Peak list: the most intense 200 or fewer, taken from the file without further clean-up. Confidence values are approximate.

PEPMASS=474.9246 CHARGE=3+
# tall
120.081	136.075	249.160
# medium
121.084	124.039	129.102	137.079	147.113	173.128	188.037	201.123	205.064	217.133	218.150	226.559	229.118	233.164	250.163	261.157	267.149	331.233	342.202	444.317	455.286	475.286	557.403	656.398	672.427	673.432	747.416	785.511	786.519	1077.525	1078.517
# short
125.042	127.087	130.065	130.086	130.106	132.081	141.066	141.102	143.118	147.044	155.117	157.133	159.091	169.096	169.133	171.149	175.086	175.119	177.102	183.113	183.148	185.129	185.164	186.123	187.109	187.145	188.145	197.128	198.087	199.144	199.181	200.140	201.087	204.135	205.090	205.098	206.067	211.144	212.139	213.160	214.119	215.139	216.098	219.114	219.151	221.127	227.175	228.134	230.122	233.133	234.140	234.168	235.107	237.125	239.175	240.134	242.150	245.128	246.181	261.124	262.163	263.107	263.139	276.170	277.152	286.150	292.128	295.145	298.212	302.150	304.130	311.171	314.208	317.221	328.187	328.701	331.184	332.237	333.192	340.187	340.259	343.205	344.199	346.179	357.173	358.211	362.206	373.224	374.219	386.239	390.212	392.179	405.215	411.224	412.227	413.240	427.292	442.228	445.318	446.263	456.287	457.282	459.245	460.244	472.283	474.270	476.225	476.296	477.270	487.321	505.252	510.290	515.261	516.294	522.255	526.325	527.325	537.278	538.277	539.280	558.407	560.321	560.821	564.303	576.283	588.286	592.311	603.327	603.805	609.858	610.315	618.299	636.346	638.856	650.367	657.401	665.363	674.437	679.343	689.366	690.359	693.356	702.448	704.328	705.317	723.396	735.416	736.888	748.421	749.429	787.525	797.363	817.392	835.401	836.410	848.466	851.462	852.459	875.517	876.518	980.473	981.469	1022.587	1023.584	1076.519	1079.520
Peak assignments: y1 +K 147.11, y2 +G 204.14, y3 +W 390.21, y4 +F 537.28, y5 +I 650.37, y6 +P 747.42, y6^2+ 374.22, y7 +K 875.52, y8 +F 1022.59, y9^2+ +P 560.32, y10^2+ +V 609.86, b2 +GM[Oxidation] 205.06, b3 +V 304.13, b10^2+ 610.32, y1-H2O 129.10, y1-NH3 130.09, y2-H2O 186.12, y2-NH3 187.11, b2-CH4SO 141.07, b3-CH4SO 240.13, Imm-F 120.08, Imm-W 159.09, Imm-F 13C 121.08, y1-H2O 13C 130.11, b2 13C 206.07, y4 13C 538.28, y9^2+ 13C 560.82, y6 13C 748.42, y6 13C2 749.43, y7 13C 876.52, y8 13C 1023.58
Proposed sequence: GM[Oxidation]VPFKPIFWGK, 0.95
Modifications: oxidation on M2 | Mass error: -0.7 ppm | Bond coverage: 10 of 11 | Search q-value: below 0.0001 | Protein: Alanine--tRNA ligase (alaS, H9U9P0) | Species: Fervidobacterium pennivorans | Specificity: one end was not made by the enzyme | Order not fixed by the main ion series: G1-M2

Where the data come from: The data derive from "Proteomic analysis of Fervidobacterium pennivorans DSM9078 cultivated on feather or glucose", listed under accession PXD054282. Origin (species): Fervidobacterium pennivorans DSM 9078. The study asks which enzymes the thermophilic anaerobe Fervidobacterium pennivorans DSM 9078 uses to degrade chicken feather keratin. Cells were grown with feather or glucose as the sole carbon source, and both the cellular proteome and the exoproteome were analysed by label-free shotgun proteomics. The sample: strain: DSM 9078; genome: CP003260. Peptides were generated by digestion with trypsin. Acquisition was done on Orbitrap Exploris 480.